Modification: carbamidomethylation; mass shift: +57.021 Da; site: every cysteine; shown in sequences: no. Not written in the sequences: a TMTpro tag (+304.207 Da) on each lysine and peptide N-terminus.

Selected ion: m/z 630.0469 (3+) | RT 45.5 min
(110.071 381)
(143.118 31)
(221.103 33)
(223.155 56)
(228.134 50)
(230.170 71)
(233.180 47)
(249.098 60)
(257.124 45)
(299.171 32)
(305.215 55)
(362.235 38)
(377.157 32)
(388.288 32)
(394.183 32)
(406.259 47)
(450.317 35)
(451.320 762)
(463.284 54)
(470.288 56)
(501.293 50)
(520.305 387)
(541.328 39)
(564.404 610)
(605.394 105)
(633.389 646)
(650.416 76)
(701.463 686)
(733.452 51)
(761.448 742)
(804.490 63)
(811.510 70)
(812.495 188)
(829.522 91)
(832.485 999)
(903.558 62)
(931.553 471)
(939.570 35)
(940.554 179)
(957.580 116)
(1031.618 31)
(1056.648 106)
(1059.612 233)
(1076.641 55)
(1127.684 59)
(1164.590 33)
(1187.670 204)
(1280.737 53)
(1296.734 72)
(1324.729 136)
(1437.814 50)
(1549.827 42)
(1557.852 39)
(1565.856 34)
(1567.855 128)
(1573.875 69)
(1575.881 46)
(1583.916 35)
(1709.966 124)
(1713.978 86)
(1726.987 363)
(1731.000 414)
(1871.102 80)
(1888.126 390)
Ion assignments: y1 451.320, y2 564.404, y3 701.463, y4 829.522, y5 957.580, y6 1056.648, y7 1127.684, b1 362.235, b2 463.284, b3 520.305, b4 633.389, b5 761.448, b6 832.485, b7 931.553, b8 1059.612, b9 1187.670, b10 1324.729, b11 1437.814, y4-H2O 811.510, y4-NH3 812.495, y5-NH3 940.554, a4 605.394, a5 733.452, a6 804.490, a7 903.558, a8 1031.618, a10 1296.734, p 1888.126, VQ internal 228.134, QQ internal 257.124, GLQ internal 299.171, QQH internal 394.183, H immonium 110.071, cleaved tag 305.215
Assignment: GTGLQAVQQHIK
Match probability: 0.99
Modifications: only the fixed ones | Elemental formula: C71[13C]14H144N20[15N]4O23 | Theoretical neutral mass: 1887.1187 Da | Precursor error: +0.1 ppm | Share of listed intensity explained: 78% | Bonds covered: 11 of 11 | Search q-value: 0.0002 | Residues the ladder does not order: none

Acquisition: Sample origin: Rattus norvegicus. Conditions of this sample: material: hippocampus; time: aged (70 weeks old at start); tmt mix: ethanol gavage and water gavage rats; fraction: 9. Protease used: trypsin. The instrument was Q Exactive HF.